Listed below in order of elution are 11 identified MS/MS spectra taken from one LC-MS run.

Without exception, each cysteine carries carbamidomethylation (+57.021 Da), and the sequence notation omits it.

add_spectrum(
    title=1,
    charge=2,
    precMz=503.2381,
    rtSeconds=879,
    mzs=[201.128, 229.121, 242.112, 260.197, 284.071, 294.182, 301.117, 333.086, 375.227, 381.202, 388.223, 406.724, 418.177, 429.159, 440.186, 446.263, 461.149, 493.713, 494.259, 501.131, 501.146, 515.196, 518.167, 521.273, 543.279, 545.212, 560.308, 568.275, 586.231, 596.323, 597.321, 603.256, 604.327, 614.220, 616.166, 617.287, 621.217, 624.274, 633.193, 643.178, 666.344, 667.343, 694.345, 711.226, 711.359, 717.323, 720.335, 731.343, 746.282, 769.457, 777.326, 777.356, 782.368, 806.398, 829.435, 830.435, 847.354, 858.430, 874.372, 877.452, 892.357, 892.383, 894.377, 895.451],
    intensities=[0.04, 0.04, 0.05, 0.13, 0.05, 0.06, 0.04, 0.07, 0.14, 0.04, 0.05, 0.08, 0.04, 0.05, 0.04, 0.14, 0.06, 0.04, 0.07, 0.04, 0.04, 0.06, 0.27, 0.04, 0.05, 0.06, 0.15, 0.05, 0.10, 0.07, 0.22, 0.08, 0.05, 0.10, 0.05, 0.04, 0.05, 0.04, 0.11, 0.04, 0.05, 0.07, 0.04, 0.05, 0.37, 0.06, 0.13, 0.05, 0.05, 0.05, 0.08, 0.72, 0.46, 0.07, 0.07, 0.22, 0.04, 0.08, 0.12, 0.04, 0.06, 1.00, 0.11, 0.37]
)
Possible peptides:
1. LDGCNADIK, 0.99
Labelled peaks: 229.121 -> b2 | 260.197 -> y2 | 301.117 -> internal-NAD | 333.086 -> internal-DGC | 375.227 -> y3 | 446.263 -> y4 | 461.149 -> internal-CNAD | 543.279 -> y5-NH3 | 560.308 -> y5 | 614.220 -> b6-NH3 | 720.335 -> y6 | 746.282 -> b7 | 777.356 -> y7 | 874.372 -> y8-H2O | 892.383 -> y8

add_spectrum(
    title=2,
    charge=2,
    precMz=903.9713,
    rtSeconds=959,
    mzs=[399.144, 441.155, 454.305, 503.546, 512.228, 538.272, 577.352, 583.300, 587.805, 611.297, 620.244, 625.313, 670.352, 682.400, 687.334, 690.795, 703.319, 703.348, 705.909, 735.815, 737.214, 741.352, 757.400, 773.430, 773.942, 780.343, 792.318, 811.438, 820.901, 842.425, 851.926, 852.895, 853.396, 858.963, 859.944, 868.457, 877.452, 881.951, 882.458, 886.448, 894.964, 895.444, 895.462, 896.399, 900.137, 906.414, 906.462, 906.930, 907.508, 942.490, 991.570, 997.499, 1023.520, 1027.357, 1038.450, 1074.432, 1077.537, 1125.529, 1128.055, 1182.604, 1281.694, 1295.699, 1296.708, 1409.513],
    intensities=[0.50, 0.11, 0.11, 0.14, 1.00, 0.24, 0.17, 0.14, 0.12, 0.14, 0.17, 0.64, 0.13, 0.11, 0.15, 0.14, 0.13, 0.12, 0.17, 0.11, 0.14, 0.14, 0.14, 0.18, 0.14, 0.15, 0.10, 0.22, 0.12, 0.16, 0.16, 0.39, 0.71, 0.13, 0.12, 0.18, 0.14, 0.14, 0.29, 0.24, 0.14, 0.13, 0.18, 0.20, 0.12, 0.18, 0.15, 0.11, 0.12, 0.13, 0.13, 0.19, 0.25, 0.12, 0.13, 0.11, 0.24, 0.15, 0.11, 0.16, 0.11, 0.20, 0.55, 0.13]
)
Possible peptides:
1. TCHLINKEETVHAVR, 0.90
Labelled peaks: 399.144 -> b3 | 512.228 -> b4 | 583.300 -> y10-NH3^2 | 625.313 -> b5 | 682.400 -> y6 | 773.430 -> y13^2 | 811.438 -> y7 | 894.964 -> prec-H2O^2 | 895.462 -> prec-NH3^2 | 1125.529 -> b9 | 1182.604 -> y10 | 1295.699 -> y11

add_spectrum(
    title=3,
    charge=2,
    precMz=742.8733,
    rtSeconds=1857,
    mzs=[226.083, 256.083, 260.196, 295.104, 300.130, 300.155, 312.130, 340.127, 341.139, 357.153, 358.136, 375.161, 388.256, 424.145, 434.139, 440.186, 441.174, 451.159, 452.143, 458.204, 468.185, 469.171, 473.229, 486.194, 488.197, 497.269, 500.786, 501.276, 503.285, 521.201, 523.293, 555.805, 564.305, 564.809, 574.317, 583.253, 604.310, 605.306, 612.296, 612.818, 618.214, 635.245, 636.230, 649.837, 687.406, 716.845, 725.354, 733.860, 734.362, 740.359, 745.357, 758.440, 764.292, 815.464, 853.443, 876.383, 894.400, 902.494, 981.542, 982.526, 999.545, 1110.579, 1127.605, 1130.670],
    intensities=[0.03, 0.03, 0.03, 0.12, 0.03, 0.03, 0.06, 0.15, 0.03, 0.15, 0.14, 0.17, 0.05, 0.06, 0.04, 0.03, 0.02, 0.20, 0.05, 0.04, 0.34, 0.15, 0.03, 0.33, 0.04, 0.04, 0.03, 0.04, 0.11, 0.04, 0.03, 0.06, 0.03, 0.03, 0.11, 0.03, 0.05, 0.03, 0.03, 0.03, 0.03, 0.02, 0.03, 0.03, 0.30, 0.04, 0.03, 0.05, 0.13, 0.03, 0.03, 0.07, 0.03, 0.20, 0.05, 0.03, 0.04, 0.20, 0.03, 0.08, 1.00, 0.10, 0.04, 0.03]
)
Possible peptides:
1. EGGNQPSGALADQIK, 0.99
Labelled peaks: 226.083 -> b3-H2O | 260.196 -> y2 | 300.130 -> internal-GNQ | 300.155 -> internal-LAD | 340.127 -> b4-H2O | 357.153 -> internal-GGNQ | 358.136 -> b4 | 388.256 -> y3 | 468.185 -> b5-H2O | 469.171 -> b5-NH3 | 486.194 -> b5 | 497.269 -> internal-PSGALA | 503.285 -> y4 | 564.305 -> y11^2 | 564.809 -> y11^2 iso1 | 574.317 -> y5 | 583.253 -> b6 | 612.818 -> y12-NH3^2 | 649.837 -> y13^2 | 687.406 -> y6 | 733.860 -> prec-H2O^2 | 734.362 -> prec-NH3^2 | 758.440 -> y7 | 815.464 -> y8 | 894.400 -> b10-NH3 | 902.494 -> y9 | 981.542 -> y10-H2O | 982.526 -> y10-NH3 | 999.545 -> y10 | 1110.579 -> y11-NH3 | 1127.605 -> y11

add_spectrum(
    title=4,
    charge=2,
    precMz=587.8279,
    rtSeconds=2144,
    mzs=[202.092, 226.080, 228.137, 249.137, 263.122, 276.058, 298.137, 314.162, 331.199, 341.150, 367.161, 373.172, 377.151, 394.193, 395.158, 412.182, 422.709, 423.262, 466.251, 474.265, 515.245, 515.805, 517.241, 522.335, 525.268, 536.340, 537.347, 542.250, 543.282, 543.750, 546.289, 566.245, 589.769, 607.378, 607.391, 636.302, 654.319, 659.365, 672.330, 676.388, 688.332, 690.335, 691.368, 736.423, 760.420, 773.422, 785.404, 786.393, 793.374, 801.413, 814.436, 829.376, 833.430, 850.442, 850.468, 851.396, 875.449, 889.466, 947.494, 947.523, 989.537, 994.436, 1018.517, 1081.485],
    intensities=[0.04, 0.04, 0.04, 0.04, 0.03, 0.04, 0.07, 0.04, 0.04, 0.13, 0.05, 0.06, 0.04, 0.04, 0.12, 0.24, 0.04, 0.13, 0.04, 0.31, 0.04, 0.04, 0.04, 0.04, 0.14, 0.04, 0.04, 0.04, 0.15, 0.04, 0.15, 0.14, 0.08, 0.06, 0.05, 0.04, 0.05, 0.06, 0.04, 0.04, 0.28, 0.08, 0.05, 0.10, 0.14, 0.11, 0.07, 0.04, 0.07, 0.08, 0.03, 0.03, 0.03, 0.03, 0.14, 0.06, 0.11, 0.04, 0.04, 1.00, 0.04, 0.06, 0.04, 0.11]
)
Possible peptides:
1. VQPNEAIYLK, 0.99
Labelled peaks: 228.137 -> b2 | 412.182 -> internal-PNEA | 423.262 -> y3 | 474.265 -> y8^2 | 525.268 -> internal-PNEAI | 536.340 -> y4 | 607.378 -> y5 | 688.332 -> internal-PNEAIY | 736.423 -> y6 | 833.430 -> y7-NH3 | 850.468 -> y7 | 947.523 -> y8

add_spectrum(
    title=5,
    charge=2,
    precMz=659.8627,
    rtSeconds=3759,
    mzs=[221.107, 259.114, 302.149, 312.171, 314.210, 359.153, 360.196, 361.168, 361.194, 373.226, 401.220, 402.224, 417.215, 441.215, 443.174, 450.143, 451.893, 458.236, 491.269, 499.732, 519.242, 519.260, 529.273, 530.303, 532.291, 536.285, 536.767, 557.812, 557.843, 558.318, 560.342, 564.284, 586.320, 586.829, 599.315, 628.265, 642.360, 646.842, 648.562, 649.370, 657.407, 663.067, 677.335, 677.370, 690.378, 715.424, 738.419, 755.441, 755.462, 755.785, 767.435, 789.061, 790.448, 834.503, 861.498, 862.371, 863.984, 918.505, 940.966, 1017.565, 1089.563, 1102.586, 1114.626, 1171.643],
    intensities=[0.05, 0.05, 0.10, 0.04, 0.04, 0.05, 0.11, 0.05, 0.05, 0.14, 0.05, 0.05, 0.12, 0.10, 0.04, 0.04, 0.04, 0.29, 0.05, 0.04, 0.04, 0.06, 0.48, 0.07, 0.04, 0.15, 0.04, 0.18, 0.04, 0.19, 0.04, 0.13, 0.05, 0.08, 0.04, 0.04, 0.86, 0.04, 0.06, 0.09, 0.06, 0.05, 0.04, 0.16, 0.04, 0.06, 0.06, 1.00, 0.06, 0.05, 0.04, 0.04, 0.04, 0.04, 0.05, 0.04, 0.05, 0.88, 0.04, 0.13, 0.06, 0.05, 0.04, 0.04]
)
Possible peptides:
1. FGPVYIIAGPER, 0.99
Labelled peaks: 302.149 -> b3 | 373.226 -> a4 | 401.220 -> b4 | 417.215 -> internal-GPVY | 441.215 -> y4-NH3 | 458.236 -> y4 | 529.273 -> y5 | 536.285 -> a5 | 557.812 -> y10^2 | 558.318 -> y10^2 iso1 | 564.284 -> b5 | 586.320 -> y11^2 | 642.360 -> y6 | 649.370 -> a6 | 677.370 -> b6 | 738.419 -> y7-NH3 | 755.441 -> y7 | 790.448 -> b7 | 861.498 -> b8 | 918.505 -> b9 | 1017.565 -> y9 | 1114.626 -> y10 | 1171.643 -> y11

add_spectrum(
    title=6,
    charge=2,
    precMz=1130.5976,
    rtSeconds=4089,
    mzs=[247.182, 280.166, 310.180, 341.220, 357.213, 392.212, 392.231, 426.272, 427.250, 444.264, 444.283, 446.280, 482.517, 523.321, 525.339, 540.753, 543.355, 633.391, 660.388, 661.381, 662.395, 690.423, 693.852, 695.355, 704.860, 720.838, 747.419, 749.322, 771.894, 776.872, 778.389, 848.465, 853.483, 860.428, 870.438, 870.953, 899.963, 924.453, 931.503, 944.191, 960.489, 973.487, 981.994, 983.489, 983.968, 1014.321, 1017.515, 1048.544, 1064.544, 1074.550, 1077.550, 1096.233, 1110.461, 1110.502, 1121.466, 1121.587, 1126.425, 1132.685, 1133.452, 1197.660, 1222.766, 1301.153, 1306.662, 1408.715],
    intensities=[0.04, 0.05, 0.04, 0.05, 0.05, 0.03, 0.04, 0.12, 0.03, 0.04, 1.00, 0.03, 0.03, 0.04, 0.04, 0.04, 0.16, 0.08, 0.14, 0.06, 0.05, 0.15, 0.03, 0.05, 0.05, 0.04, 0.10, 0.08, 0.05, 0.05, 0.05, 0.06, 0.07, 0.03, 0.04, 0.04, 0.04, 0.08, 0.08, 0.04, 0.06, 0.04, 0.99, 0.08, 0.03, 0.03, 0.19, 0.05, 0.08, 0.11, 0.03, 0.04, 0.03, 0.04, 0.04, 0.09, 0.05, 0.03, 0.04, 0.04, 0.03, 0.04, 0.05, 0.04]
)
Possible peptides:
1. LLAPQHSTTDLETYFVPTVK, 0.99
Labelled peaks: 426.272 -> y4-H2O | 427.250 -> y4-NH3 | 444.283 -> y4 | 523.321 -> b5 | 525.339 -> y5-H2O | 543.355 -> y5 | 660.388 -> b6 | 690.423 -> y6 | 695.355 -> b13-H2O^2 | 747.419 -> b7 | 848.465 -> b8 | 853.483 -> y7 | 860.428 -> y15-H2O^2 | 899.963 -> b16-H2O^2 | 924.453 -> y16-H2O^2 | 931.503 -> b9-H2O | 973.487 -> y17-NH3^2 | 981.994 -> y17^2 | 1017.515 -> y18^2 | 1048.544 -> b19-H2O^2 | 1064.544 -> b10 | 1121.587 -> prec-H2O^2 | 1306.662 -> b12

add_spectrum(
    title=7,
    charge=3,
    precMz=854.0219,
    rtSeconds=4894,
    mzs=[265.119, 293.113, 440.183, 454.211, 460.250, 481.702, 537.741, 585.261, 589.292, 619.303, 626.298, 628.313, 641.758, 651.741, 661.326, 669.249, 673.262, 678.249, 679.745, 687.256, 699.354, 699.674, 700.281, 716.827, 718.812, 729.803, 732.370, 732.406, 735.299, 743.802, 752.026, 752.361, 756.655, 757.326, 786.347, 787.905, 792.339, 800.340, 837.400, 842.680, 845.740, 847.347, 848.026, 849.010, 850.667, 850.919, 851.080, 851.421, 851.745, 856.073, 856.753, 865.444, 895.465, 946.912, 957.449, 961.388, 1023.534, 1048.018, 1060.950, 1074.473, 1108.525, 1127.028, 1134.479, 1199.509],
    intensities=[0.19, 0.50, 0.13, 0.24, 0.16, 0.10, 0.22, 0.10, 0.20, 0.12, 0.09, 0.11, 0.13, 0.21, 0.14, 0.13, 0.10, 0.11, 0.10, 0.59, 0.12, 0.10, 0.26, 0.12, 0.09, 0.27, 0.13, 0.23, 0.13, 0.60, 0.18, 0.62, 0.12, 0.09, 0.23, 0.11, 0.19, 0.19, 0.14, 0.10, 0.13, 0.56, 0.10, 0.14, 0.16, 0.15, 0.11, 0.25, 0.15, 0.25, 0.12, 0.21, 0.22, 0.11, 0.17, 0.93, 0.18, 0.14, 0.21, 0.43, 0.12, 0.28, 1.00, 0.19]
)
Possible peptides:
1. YEFNDSDRDCALLNFDMFCK, 0.99
Labelled peaks: 265.119 -> a2 | 293.113 -> b2 | 440.183 -> b3 | 454.211 -> y3 | 537.741 -> y8^2 | 651.741 -> b10^2 | 669.249 -> b5 | 678.249 -> b11-H2O^2 | 687.256 -> b11^2 | 700.281 -> y5 | 743.802 -> b12^2 | 756.655 -> y18^3 | 800.340 -> b13^2 | 847.347 -> y6 | 848.026 -> prec-H2O^3 | 961.388 -> y7 | 1060.950 -> y17^2 | 1074.473 -> y8 | 1134.479 -> y18^2

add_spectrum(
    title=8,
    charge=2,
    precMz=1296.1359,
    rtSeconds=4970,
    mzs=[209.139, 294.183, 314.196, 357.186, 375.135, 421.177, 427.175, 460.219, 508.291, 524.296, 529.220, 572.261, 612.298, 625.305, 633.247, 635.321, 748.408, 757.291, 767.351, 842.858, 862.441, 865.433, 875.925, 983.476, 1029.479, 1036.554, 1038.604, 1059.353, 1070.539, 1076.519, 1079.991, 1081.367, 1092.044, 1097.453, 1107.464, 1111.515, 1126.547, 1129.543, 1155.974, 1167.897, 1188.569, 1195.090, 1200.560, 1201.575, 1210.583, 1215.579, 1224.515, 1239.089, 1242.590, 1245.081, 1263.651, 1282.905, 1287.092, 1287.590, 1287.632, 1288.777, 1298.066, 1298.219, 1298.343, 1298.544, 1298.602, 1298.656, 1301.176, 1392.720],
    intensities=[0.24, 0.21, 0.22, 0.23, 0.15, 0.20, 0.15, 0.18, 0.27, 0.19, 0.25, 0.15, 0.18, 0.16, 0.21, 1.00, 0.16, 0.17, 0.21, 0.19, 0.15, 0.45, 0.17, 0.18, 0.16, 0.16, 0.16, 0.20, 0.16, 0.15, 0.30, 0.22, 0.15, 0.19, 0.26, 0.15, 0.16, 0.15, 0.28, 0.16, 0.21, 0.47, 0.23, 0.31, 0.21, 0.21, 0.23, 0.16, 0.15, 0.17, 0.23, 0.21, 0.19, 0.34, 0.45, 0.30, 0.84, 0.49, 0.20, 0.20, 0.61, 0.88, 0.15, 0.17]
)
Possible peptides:
1. HVLSANNEYTAQVEGLVDEIDFK, 0.90
Labelled peaks: 209.139 -> a2 | 294.183 -> y2 | 508.291 -> b5 | 865.433 -> b8 | 1092.044 -> b20^2 | 1111.515 -> b10-H2O | 1129.543 -> b10 | 1200.560 -> b11 | 1263.651 -> y11 | 1287.632 -> prec-NH3^2

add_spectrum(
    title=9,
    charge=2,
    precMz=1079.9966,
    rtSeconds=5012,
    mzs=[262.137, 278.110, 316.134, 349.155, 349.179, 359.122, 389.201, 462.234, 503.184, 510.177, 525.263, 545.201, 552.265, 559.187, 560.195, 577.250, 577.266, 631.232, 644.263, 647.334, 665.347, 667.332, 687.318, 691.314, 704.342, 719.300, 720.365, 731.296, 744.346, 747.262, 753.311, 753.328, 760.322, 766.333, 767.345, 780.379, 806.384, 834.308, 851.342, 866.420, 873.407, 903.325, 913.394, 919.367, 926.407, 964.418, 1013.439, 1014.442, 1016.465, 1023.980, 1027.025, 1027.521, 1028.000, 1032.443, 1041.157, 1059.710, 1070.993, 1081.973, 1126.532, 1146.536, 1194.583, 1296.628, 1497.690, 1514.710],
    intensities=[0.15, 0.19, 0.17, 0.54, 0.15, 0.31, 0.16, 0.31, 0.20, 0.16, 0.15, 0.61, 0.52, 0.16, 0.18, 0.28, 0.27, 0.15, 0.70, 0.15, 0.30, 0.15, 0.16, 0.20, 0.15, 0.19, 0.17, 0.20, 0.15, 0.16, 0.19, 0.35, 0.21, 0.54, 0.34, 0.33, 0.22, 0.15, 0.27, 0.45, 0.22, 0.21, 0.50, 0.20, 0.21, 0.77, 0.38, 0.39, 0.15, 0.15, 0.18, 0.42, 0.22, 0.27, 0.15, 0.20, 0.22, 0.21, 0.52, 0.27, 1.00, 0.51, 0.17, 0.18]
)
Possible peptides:
1. NYAIDDCIPLAFGDFNADK, 0.90
Labelled peaks: 262.137 -> y2 | 278.110 -> b2 | 349.155 -> b3 | 462.234 -> b4 | 577.266 -> b5 | 691.314 -> y6-H2O | 766.333 -> y7 | 834.308 -> b7-H2O | 913.394 -> y8 | 1014.442 -> y18-NH3^2 | 1070.993 -> prec-H2O^2 | 1194.583 -> y11

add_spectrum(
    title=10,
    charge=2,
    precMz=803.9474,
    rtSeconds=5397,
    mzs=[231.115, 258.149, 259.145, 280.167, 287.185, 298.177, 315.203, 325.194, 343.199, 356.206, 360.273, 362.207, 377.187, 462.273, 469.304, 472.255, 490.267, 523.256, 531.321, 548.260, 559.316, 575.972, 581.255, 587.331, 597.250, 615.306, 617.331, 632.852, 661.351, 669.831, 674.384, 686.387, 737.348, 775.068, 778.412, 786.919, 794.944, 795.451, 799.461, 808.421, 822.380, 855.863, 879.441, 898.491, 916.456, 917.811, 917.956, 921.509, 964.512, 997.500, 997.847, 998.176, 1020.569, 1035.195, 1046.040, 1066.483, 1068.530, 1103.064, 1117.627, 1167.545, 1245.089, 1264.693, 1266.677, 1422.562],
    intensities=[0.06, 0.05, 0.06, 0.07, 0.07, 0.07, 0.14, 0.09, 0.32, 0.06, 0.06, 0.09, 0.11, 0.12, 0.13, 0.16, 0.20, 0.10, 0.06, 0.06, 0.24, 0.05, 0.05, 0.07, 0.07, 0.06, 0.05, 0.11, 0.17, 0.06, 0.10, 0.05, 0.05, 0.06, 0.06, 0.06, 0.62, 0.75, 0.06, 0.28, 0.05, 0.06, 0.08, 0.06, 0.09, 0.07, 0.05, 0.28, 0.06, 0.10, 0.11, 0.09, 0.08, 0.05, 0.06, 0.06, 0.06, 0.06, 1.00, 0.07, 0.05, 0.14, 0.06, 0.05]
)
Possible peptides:
1. QTLFPVLFLTQGDK, 0.99
Labelled peaks: 315.203 -> a3 | 325.194 -> b3-H2O | 343.199 -> b3 | 362.207 -> internal-TLF | 462.273 -> a4 | 472.255 -> b4-H2O | 490.267 -> b4 | 548.260 -> y5 | 559.316 -> y10^2 | 632.852 -> y11^2 | 661.351 -> y6 | 686.387 -> b6 | 794.944 -> prec-H2O^2 | 795.451 -> prec-H2O^2 iso1 | 799.461 -> b7 | 808.421 -> y7 | 921.509 -> y8 | 1020.569 -> y9 | 1117.627 -> y10 | 1264.693 -> y11

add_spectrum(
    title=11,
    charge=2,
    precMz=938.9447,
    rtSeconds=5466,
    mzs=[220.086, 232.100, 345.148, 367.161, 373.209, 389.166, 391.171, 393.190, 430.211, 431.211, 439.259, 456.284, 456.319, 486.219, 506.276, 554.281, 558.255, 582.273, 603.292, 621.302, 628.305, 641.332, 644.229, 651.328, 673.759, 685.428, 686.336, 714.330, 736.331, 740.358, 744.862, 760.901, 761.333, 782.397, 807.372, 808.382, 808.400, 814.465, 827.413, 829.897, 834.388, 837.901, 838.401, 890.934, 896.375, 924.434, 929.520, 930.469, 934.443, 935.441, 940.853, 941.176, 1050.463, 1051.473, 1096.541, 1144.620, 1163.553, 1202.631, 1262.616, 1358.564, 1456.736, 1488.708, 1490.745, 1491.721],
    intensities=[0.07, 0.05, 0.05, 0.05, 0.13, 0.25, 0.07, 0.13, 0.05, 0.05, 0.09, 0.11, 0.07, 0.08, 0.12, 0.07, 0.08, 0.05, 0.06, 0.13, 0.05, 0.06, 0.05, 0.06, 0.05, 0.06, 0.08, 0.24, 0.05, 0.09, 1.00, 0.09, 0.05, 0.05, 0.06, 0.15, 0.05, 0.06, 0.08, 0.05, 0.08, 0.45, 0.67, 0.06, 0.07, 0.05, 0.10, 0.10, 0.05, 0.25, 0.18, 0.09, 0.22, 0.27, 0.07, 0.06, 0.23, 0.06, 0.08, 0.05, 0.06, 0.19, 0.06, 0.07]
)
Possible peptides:
1. AMWPEVIDQWDLSMR, 0.99
Labelled peaks: 389.166 -> b3 | 393.190 -> y3 | 486.219 -> b4 | 506.276 -> y4 | 554.281 -> internal-PEVID | 582.273 -> y9^2 | 603.292 -> y5-H2O | 621.302 -> y5 | 686.336 -> a6 | 714.330 -> b6 | 744.862 -> y12^2 | 807.372 -> y6 | 827.413 -> b7 | 837.901 -> y13^2 | 838.401 -> y13^2 iso1 | 924.434 -> b8-H2O | 935.441 -> y7 | 1050.463 -> y8 | 1051.473 -> y8 iso1 | 1163.553 -> y9 | 1262.616 -> y10 | 1488.708 -> y12

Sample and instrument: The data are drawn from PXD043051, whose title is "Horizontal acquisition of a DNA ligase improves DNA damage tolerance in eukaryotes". The sample derives from Adineta vaga. Recorded for this sample: material: whole animal soluble protein extract. Proteins were digested with trypsin. Data were collected on timsTOF Pro.